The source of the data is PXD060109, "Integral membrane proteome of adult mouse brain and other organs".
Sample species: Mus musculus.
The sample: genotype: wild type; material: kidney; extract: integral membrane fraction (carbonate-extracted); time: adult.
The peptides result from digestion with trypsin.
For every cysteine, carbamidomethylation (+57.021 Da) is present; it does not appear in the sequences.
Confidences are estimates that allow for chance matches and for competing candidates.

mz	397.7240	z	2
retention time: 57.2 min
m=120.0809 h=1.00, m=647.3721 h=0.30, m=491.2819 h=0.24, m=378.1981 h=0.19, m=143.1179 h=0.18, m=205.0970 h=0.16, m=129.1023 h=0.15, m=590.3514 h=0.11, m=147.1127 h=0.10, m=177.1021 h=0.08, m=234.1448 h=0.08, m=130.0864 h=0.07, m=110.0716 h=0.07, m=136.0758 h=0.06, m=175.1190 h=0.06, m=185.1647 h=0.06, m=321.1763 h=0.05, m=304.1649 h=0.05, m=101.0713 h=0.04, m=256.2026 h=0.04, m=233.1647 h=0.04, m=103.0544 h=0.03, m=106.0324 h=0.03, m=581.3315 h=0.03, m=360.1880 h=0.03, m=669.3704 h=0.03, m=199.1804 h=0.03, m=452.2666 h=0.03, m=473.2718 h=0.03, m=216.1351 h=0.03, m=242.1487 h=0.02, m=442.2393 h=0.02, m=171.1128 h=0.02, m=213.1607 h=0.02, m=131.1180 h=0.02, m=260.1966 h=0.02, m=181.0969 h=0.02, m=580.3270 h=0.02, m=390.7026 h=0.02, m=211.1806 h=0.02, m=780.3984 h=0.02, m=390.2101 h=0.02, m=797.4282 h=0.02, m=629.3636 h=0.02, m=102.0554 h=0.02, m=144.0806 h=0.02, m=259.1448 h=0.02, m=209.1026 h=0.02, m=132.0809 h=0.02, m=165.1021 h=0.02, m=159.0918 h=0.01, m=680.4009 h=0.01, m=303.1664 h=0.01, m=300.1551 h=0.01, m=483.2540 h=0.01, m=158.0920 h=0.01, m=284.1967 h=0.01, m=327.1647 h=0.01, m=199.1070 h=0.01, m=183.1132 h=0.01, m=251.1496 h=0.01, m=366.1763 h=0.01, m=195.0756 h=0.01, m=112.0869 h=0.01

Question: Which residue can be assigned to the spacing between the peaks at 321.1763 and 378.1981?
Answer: The distance between the peaks is 57.0218, which fits the residue mass of glycine (G), 57.0215.

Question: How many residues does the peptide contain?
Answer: 8 amino acid residues.

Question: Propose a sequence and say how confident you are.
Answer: {"FGVLGSSK": 0.99}

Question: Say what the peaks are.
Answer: {"120.0809": "F immonium", "647.3721": "y7", "491.2819": "y5", "378.1981": "y4", "143.1179": "int. LG-CO", "205.0970": "b2", "129.1023": "y1-H2O", "590.3514": "y6", "147.1127": "y1", "177.1021": "a2", "234.1448": "y2", "130.0864": "y1-NH3", "185.1647": "int. VL-CO", "321.1763": "y3", "304.1649": "b3", "360.1880": "y4-H2O", "473.2718": "y5-H2O", "216.1351": "y2-H2O", "171.1128": "int. LG", "213.1607": "int. VL", "629.3636": "y7-H2O", "303.1664": "y3-H2O"}

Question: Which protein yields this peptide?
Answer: 1-acyl-sn-glycerol-3-phosphate acyltransferase gamma (Agpat3, Q9D517), residues 112 to 119.

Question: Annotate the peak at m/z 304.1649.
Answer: That peak, m/z 304.1649, is b3: the first 3 residues (FGV), charge 1+.

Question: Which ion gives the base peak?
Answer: The peak at m/z 120.0809 is assigned to F immonium, which represents the immonium ion of phenylalanine.